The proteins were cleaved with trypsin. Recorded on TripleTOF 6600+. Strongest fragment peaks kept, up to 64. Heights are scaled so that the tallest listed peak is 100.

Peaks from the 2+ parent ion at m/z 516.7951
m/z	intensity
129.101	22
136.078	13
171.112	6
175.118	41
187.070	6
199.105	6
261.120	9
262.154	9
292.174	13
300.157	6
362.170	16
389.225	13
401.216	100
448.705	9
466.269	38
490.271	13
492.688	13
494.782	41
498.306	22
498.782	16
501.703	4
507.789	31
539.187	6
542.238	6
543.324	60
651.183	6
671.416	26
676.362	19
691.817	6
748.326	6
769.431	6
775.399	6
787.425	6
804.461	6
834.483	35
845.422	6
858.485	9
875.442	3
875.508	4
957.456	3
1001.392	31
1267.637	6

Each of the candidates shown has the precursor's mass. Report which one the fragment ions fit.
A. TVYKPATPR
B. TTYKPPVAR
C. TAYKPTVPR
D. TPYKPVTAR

TPYKPVTAR (D).

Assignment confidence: secure, 99%
Fragment ions:
543.324: y5+
175.118: y1+
466.269: y8++
834.483: y7+
507.789: precursor-H2O++
671.416: y6+
362.170: b3+
136.078: Imm-Y
490.271: b4+
261.120: internal-PY
858.485: b8+
787.425: b7+
171.112: a2+
199.105: b2+
769.431: b7-H2O+